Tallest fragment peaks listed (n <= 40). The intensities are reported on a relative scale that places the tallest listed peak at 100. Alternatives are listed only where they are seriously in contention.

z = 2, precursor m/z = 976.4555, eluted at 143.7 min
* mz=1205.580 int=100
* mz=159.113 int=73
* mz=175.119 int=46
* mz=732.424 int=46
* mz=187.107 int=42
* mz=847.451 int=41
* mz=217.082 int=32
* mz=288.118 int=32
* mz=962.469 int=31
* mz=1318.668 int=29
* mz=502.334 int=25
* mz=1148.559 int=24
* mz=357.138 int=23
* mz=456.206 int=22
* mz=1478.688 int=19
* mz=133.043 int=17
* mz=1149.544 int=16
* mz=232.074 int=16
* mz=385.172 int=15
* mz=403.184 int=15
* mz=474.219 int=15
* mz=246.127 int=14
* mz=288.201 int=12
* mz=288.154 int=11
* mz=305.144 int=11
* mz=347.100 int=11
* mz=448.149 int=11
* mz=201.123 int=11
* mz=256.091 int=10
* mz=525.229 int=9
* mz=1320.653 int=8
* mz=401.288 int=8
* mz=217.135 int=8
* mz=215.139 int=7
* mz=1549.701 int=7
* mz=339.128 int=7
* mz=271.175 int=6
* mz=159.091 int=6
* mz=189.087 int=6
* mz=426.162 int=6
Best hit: SVTDAC[Carbamidomethyl]IGWDDTETLLR (confidence 99%)
Elemental formula: C82H130N22O31S; Monoisotopic mass: 1950.8993 Da; Share of listed intensity explained: 86%; From protein: Phospho-2-dehydro-3-deoxyheptonate aldolase (aroG, B4ESS9); Residues whose order the peaks leave open: S1-V2, T12-E13
Fragment annotation: {"imm. C(cam)": 133.04, "imm. W": 159.09, "a(2)": 159.11, "y(1)": 175.12, "b(2)": 187.11, "int. TD-CO": 189.09, "int. VT": 201.12, "int. TL": 215.14, "int. TD": 217.08, "int. AC[Carbamidomethyl]": 232.07, "y(2)-NH3": 271.18, "int. TDA": 288.12, "b(3)": 288.15, "y(2)": 288.20, "int. DAC[Carbamidomethyl]": 347.10, "b(4)-H2O": 385.17, "y(3)": 401.29, "b(4)": 403.18, "int. TDAC[Carbamidomethyl]": 448.15, "b(5)-H2O": 456.21, "b(5)": 474.22, "y(4)": 502.33, "y(6)": 732.42, "y(7)": 847.45, "y(8)": 962.47, "y(9)": 1148.56, "y(10)": 1205.58, "y(11)": 1318.67, "y(12)": 1478.69}

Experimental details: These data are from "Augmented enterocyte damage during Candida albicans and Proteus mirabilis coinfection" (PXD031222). The study covers Candida albicans and Proteus mirabilis HI4320. Experimental condition: strain: HI4320; medium: KBM cell culture medium; treatment: none (unconditioned medium); time: 5 h. enzyme=trypsin. Spectrometer: Q Exactive HF.